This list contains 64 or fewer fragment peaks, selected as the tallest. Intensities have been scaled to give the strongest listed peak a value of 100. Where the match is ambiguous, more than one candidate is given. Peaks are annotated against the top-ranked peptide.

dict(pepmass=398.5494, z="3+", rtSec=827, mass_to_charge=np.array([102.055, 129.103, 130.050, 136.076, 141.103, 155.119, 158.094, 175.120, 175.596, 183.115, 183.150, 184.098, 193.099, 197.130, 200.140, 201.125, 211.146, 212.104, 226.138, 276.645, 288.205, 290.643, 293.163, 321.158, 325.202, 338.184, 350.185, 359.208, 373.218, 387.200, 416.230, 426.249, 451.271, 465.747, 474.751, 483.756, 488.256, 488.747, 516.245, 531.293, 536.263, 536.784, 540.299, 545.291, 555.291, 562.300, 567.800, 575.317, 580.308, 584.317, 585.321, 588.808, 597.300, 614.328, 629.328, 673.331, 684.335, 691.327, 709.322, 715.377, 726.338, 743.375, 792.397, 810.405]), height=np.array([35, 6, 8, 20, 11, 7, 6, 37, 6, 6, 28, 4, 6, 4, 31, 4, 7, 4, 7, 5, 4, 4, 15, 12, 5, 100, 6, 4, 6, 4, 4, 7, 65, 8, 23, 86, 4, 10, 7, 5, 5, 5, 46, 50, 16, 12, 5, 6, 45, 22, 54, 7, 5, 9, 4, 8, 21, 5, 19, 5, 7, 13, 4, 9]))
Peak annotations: {"175.120": "y1", "338.184": "y2", "451.271": "y3", "226.138": "y3++", "580.308": "y4", "810.405": "y6", "483.756": "y7++", "540.299": "y8++", "614.328": "b5", "743.375": "b6", "158.094": "y1-NH3", "321.158": "y2-NH3", "562.300": "y4-H2O", "792.397": "y6-H2O", "474.751": "y7-H2O++", "531.293": "y8-H2O++", "597.300": "b5-NH3", "726.338": "b6-NH3", "200.140": "a2", "715.377": "a6", "387.200": "int. RTE", "516.245": "int. RTEE", "102.055": "immonium E", "136.076": "immonium Y"}
Match: NIRTEEIYR [0.99]
Formula: C51H84N16O17
Intensity explained: 59%
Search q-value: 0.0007
Cleavage: one end was not made by the enzyme

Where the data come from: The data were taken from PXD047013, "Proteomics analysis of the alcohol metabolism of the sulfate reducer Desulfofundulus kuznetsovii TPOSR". The origin of the sample is Desulfofundulus sp. TPOSR. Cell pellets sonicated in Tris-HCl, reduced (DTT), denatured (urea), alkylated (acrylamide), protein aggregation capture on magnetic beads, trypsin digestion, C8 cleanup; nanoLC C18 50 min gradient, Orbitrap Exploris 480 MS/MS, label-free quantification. Proteolytic enzyme: trypsin. Spectra were recorded on Orbitrap Exploris 480 using HCD fragmentation.